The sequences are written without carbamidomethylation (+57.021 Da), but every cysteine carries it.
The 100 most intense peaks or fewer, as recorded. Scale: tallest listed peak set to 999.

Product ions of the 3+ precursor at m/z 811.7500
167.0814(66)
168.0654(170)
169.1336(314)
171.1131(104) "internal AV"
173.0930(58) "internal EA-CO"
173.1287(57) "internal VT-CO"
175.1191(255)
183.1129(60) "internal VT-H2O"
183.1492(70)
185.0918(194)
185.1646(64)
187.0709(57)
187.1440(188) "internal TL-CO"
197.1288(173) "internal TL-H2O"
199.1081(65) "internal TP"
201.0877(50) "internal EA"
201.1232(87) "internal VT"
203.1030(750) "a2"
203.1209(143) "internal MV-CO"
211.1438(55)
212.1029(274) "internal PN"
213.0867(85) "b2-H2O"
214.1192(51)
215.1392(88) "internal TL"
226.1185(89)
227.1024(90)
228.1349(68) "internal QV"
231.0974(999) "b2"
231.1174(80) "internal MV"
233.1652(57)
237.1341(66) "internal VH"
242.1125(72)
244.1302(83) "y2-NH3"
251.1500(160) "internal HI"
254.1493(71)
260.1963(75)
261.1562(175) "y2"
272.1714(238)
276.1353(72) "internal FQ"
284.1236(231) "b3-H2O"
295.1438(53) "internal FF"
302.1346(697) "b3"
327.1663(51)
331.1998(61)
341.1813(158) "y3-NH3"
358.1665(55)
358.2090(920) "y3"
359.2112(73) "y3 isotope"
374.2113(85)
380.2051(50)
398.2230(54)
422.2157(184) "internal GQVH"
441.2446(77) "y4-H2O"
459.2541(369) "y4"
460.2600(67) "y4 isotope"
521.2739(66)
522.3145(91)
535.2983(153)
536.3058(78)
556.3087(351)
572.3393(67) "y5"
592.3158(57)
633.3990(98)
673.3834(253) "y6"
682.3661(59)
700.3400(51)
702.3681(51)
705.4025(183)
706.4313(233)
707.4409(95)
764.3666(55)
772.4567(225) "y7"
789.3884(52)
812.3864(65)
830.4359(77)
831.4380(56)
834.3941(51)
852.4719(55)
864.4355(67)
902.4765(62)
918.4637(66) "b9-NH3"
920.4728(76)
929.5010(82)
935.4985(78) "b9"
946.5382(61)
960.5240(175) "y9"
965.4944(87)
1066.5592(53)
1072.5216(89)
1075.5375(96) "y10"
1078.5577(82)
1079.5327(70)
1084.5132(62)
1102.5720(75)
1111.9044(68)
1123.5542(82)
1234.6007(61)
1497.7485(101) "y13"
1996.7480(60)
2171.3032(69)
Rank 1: TEAVGQVHIFFQDGMVTLTPNK isolated at M+1 (highly likely, 90%)
Modifications: none
Monoisotopic mass: 2431.2206 Da
Cleavages seen: 11 of 21
Source protein: IgGFc-binding protein (FCGBP, Q9Y6R7)
Position in protein: 5288-5309
Precursor neutral mass: 2432.228 Da (M+1 peak)
Stretches of unproven order: T1-E2, V4-I9, F10-Q12, G14-M15, N21-K22

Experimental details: Organism(s): Homo sapiens. Recorded for this sample: material: colon mucosa biopsy (sigmoid); clinical group: healthy control; method: nanoLC C18, Q Exactive Plus, positive DDA, label-free. Enzymatic digestion was performed using trypsin. The method of fragmentation was HCD.